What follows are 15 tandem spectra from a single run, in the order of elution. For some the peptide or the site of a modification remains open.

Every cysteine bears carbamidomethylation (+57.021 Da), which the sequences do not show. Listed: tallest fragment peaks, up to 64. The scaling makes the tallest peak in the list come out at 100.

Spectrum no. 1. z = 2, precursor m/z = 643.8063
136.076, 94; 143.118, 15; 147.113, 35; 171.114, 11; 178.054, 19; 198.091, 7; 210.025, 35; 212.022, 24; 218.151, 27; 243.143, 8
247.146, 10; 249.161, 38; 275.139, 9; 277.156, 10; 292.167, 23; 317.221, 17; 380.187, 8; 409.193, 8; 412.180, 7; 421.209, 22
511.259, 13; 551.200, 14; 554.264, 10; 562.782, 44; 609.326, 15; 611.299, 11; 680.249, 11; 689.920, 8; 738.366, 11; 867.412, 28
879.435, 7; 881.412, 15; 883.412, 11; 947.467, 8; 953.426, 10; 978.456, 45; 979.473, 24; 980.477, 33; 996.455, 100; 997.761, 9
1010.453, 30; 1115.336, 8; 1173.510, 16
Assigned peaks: y1 +K 147.11, y4 +NSY 511.26, y8 953.43, y9 +G 1010.45, y10 +Y 1173.51, b2 +IY 277.16, y2-H2O 292.17, y3-NH3 380.19, a2 249.16, Imm-Y 136.08
Best hit: IYGDNNVNSYK (prob. 0.85)
Precursor mass error: +3.2 ppm
Cleavages seen: 5 of 10
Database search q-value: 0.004

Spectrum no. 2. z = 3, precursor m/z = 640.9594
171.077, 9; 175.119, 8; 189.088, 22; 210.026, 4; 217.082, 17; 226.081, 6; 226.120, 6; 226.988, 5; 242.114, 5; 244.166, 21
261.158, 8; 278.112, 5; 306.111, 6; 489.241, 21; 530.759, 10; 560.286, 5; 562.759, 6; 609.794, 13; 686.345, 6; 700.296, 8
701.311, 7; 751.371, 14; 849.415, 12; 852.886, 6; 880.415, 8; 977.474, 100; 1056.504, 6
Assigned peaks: no assignments
Best hit: unassigned

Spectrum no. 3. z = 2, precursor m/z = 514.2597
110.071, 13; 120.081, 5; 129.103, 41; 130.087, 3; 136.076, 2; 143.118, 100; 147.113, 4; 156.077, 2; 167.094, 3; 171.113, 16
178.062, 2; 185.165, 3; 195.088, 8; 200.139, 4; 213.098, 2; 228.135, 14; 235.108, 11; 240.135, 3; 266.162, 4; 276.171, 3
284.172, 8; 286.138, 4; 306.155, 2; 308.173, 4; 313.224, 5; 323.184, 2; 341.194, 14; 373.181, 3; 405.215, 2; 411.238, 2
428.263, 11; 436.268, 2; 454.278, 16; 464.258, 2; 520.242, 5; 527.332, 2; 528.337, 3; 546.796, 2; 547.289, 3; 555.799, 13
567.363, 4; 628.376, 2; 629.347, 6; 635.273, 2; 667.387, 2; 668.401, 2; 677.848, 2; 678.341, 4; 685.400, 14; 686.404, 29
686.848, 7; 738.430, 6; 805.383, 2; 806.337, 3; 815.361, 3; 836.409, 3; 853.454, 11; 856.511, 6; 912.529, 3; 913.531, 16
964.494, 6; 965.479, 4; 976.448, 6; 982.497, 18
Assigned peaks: no assignments
Best hit: not identified

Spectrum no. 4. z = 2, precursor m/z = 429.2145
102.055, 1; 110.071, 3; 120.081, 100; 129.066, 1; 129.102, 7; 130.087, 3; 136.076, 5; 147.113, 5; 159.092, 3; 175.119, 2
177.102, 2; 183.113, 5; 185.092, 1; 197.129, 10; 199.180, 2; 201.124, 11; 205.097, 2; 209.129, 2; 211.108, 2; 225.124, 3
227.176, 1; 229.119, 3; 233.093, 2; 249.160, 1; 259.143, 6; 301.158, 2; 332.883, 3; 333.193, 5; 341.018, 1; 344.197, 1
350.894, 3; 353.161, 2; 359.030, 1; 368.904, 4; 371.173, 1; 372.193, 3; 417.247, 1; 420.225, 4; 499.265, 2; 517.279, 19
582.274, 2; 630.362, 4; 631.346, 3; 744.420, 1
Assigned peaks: no assignments
Best hit: none found

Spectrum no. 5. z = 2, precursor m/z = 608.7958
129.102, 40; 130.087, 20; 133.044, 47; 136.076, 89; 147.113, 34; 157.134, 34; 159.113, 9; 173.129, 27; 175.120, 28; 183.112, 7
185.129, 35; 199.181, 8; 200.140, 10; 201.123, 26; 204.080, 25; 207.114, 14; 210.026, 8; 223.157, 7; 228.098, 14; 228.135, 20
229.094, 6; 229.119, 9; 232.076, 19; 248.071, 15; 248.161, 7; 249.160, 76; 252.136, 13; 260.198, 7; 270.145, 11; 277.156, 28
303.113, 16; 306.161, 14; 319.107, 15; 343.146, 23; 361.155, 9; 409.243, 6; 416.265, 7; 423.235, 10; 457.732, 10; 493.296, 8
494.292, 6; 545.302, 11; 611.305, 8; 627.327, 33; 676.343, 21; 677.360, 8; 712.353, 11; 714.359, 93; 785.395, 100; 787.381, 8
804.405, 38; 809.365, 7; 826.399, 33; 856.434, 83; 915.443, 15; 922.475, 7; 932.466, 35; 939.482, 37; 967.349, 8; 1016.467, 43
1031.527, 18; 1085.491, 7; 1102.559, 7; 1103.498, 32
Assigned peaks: no assignments
Best hit: no reliable match

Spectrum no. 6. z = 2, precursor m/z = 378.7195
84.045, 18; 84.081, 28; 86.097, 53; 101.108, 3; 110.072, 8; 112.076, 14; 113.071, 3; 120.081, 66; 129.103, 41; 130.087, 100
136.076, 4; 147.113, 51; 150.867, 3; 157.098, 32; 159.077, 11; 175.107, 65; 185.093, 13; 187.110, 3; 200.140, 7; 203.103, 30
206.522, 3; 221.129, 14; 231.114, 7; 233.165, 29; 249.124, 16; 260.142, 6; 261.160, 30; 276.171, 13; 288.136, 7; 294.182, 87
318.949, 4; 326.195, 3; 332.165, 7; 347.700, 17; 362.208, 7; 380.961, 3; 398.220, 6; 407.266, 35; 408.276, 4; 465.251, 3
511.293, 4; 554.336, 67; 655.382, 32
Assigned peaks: no assignments
Best hit: unknown

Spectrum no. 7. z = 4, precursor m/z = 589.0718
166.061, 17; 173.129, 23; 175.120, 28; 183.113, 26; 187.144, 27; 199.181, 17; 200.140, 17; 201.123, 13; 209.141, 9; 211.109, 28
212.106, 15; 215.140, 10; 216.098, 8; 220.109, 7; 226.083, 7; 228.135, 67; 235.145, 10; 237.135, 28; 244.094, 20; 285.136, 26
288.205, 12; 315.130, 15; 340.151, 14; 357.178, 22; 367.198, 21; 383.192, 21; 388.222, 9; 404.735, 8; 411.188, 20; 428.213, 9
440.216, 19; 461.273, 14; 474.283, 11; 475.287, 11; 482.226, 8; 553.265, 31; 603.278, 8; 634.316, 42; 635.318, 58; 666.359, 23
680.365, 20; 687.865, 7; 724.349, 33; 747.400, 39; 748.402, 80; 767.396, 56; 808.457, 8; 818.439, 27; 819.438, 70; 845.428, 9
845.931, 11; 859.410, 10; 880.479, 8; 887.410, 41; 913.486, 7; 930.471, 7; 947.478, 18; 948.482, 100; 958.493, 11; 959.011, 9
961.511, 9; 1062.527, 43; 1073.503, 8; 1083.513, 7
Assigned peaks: no assignments
Best hit: no peptide assigned
Some peaks fit a peptide that may have been co-isolated: LNEALCWLR, charge 2, m/z 587.81; its peaks: y1 175.12, b2 228.14, y2 288.21, b3 357.18, b4 428.21, y3 474.28, y4 634.32, y5 747.40, y6 818.44, b7 887.41, y7 947.48

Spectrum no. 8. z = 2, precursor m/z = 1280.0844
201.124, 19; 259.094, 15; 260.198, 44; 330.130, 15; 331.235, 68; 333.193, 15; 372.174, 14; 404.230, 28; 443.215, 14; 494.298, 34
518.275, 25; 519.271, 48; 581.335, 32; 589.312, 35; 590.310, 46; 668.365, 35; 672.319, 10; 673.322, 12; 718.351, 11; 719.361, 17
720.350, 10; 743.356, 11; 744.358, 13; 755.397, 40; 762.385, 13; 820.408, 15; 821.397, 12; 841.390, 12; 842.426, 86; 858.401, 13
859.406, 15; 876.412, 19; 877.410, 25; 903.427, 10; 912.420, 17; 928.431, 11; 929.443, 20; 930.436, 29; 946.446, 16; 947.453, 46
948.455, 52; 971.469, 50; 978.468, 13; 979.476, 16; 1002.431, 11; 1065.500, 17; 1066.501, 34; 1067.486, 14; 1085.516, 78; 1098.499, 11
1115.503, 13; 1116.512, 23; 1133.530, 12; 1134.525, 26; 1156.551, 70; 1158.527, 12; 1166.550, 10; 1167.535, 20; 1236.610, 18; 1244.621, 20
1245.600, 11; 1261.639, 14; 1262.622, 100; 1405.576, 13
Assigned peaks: no assignments
Best hit: no reliable match

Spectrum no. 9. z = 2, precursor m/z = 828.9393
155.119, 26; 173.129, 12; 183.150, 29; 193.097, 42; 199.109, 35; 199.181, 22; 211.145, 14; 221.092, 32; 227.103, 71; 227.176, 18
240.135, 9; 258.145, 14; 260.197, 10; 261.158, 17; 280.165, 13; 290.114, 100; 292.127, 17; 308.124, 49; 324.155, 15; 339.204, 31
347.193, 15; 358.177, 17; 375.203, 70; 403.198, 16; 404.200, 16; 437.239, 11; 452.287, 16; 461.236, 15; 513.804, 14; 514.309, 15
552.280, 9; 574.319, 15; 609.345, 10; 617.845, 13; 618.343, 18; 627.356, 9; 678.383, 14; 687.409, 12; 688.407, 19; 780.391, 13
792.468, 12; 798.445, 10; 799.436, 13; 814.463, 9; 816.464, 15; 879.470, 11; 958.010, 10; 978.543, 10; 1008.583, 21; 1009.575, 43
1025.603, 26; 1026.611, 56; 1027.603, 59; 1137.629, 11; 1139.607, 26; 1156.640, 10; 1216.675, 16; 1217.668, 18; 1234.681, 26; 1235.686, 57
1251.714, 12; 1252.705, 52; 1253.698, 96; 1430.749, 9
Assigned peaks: no assignments
Best hit: unknown

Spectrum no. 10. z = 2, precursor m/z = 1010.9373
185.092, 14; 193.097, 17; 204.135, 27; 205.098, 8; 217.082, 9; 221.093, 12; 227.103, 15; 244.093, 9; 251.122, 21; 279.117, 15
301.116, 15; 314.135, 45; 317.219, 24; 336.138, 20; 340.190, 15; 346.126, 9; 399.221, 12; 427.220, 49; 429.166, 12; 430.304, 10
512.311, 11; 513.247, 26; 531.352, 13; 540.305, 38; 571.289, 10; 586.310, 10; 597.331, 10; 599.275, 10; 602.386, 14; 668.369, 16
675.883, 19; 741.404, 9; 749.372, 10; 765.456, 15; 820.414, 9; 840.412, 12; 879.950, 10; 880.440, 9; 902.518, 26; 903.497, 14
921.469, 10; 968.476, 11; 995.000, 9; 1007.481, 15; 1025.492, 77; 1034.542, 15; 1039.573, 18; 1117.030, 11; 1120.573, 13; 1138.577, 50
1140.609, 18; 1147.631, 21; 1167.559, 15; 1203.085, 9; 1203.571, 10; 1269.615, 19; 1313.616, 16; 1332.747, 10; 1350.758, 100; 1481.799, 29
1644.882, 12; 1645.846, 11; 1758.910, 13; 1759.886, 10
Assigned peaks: no assignments
Best hit: no confident match
Some peaks fit a peptide that may have been co-isolated: SPELIGAGDQGIMFGYATDETENYMPLTHHYATLLGK, charge 4, m/z 1010.99; its peaks: b2 185.09, y2 204.14, b3 314.14, y3 317.22, b4 427.22, y4 430.30, y5 531.35, b5 540.31, y6 602.39, y7 765.46, b9 840.41, b11 1025.49, y9 1039.57, b12 1138.58, y10 1140.61, b13 1269.62, y12 1350.76, y13 1481.80, y15 1758.91

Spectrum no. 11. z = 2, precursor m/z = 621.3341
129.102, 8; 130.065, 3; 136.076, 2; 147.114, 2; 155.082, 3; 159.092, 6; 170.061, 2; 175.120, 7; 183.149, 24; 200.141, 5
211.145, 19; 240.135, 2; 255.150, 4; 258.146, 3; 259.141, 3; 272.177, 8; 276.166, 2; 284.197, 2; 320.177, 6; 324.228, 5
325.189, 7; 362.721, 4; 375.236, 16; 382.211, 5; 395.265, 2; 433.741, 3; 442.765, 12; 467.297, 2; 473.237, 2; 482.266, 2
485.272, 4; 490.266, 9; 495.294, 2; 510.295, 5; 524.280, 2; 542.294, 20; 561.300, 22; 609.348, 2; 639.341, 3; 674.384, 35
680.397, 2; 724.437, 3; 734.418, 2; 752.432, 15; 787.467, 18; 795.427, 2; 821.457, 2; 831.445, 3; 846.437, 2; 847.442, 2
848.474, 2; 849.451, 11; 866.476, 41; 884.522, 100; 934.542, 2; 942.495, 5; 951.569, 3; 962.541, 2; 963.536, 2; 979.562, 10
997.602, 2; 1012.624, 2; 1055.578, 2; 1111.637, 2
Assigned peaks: y1 +K 147.11, y4 +SYL 510.30, y6 +GL 680.40, y7 +D 795.43, y8 +F 942.50, y9 +L 1055.58, y1-H2O 129.10, a2 272.18, Imm-Y 136.08, Imm-W 159.09
Best hit: WLFDGLSYLK (prob. 0.90)
Precursor mass error: +3.6 ppm
Cleavages seen: 6 of 9
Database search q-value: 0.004
Apparently also in the isolation window: KEGGLGPLNIPLLADVTR, charge 3, m/z 621.70; its peaks: y1 175.12, b2 258.15, y2 276.17, y3 375.24, b5 485.27, y4 490.27, b6 542.29, y5 561.30, y6 674.38, b8 752.43, y7 787.47, b9 866.48, y8 884.52, b10 979.56, y9 997.60

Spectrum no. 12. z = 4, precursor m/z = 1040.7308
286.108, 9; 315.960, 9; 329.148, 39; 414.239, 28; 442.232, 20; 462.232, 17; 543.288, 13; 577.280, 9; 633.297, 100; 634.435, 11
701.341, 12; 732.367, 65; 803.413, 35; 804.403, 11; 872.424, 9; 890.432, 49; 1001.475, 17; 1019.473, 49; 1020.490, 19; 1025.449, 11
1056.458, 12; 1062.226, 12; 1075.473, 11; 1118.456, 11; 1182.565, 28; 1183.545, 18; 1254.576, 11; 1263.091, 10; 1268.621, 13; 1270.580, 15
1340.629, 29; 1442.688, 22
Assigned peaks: no assignments
Best hit: unidentified

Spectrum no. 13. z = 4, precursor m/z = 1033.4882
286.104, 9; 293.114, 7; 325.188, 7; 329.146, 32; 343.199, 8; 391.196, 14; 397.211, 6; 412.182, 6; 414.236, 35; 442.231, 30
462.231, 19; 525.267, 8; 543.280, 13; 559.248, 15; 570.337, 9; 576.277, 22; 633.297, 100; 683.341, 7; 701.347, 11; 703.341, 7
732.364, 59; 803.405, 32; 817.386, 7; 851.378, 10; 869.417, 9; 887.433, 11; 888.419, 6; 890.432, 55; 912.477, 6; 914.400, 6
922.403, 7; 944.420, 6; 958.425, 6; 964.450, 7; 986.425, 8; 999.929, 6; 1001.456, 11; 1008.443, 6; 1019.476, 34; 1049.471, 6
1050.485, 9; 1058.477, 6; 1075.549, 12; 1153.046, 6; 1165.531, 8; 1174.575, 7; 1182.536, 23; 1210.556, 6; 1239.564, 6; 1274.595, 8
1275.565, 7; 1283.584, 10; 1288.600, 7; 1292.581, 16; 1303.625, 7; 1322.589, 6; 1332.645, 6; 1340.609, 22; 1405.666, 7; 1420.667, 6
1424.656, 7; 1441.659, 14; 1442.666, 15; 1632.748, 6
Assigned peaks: no assignments
Best hit: none found

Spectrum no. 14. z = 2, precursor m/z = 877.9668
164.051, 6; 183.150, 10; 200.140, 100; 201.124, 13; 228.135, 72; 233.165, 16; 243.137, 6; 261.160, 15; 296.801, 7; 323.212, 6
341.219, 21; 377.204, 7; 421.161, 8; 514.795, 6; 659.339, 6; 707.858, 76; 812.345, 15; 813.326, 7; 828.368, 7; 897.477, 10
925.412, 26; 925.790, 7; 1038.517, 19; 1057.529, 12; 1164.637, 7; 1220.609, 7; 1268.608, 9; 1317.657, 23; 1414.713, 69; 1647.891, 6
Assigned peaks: y3 +TEK 377.20, y8 1057.53, y9 +Y 1220.61, y10 +P 1317.66, y10 2+ 659.34, y11 +P 1414.71, y11 2+ 707.86, b2 +NI 228.14, b3 +L 341.22, b3-H2O 323.21, a2 200.14, internal FL-CO 233.17, internal FL 261.16, internal PPYCFF 812.35
Best hit: NILPPYCFFLLTEK (prob. 0.90)
Precursor mass error: +4.4 ppm
Cleavages seen: 6 of 13
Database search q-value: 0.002

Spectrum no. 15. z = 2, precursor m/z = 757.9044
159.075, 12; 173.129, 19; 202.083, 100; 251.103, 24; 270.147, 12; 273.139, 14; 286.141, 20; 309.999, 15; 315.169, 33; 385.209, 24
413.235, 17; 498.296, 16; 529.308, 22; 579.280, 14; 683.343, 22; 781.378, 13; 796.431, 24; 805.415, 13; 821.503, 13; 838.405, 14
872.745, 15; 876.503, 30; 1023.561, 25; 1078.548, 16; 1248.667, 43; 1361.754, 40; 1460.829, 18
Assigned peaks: y5 683.34, y6 +I 796.43, y8 +NI 1023.56, b2 +YS 251.10
Best hit: YSIQNIIYEMIK (prob. 0.90)
Precursor mass error: +6.1 ppm
Cleavages seen: 4 of 11
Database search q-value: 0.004

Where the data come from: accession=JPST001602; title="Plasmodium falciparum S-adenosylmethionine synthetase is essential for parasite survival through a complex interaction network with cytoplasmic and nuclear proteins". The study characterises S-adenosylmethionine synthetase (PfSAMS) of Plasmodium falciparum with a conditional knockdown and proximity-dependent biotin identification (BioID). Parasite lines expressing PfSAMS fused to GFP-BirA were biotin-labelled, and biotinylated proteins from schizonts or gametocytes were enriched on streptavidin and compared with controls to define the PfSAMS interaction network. The sample: organism: Plasmodium falciparum; strain: NF54; extract: streptavidin pull-down of biotinylated proteins; method: nanoLC-MS/MS Orbitrap Exploris 480 DDA positive mode. For digestion, trypsin was used. Fragmentation was carried out by HCD.